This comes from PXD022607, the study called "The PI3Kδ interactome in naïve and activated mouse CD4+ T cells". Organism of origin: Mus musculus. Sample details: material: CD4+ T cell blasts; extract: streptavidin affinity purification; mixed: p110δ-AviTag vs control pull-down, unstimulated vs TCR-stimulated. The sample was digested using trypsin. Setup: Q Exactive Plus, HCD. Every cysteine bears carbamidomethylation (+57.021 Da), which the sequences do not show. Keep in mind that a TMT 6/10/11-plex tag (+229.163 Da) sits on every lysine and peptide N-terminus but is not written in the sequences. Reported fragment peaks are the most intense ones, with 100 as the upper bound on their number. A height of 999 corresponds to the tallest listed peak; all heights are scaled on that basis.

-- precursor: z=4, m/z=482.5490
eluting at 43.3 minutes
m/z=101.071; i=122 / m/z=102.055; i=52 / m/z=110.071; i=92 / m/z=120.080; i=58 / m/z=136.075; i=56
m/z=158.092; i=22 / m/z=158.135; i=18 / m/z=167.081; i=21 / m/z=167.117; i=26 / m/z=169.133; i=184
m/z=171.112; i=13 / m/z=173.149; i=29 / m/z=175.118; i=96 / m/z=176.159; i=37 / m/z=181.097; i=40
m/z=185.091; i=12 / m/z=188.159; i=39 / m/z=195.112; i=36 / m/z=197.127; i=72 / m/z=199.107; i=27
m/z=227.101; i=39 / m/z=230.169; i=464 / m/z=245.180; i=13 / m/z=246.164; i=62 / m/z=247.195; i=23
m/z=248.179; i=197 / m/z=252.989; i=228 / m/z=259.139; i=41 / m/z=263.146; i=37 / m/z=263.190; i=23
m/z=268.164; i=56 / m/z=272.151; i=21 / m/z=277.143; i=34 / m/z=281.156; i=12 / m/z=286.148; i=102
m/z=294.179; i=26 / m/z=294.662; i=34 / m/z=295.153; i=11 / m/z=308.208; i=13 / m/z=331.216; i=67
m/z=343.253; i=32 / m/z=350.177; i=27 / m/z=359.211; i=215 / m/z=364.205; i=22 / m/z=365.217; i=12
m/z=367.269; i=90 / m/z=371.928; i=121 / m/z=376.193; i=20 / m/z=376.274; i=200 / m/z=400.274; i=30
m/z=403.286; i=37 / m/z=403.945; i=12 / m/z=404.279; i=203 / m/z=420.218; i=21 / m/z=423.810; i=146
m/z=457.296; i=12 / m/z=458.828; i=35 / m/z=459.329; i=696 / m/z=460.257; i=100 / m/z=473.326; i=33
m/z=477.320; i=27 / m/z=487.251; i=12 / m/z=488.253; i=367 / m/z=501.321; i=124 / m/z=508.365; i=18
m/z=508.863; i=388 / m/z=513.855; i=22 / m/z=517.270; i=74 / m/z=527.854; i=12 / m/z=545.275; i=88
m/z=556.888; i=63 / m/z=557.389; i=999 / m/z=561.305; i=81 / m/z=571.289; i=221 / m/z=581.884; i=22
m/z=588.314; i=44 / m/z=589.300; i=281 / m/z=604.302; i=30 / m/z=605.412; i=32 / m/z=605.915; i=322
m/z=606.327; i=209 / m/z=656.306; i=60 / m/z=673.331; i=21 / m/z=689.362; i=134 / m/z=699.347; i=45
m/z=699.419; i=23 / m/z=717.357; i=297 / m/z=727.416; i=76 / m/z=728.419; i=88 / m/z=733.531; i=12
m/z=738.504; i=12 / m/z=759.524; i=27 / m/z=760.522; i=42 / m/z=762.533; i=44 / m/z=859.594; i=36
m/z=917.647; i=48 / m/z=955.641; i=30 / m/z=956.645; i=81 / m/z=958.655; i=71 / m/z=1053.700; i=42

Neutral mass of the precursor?
Neutral mass = 4 × (m/z − 1.00728) = 1926.167 Da.

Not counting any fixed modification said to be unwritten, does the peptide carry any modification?
No reportable modification.

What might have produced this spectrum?
EETQPPVALKK (confidence 0.99)

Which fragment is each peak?
557.389 [y(6)++], 459.329 [y(4)++], 230.169 [intact tag], 508.863 [y(5)++], 488.253 [b(2)], 605.915 [y(7)++], 717.357 [b(4)], 589.300 [b(3)], 571.289 [b(3)-H2O], 359.211 [b(1)], 404.279 [y(7)+++], 376.274 [y(1)], 169.133 [int(PV-CO)], 423.810 [y(3)++], 689.362 [a(4)], 101.071 [imm. Q], 371.928 [y(6)+++], 460.257 [a(2)], 367.269 [y(2)++], 561.305 [a(3)], 197.127 [int(PV)], 331.216 [a(1)], 268.164 [int(PVA)], 102.055 [imm. E], 917.647 [y(4)], 699.347 [b(4)-H2O], 195.112 [int(PP)], 167.117 [int(PP-CO)], 294.179 [int(PPV)], 245.180 [y(2)+++], 171.112 [int(VA)], 738.504 [int(PVALK)], 733.531 [y(2)], 365.217 [int(PPVA)]

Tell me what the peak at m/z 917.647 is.
The ion at m/z 917.647 is y(4), corresponding to the last 4 residues (ALKK), charge 1+.

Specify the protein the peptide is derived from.
SERPINE1 mRNA-binding protein 1 (Serbp1, Q9CY58), residues 93 to 103.

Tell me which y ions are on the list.
y1, y2, y3, y4, y5, y6 and y7.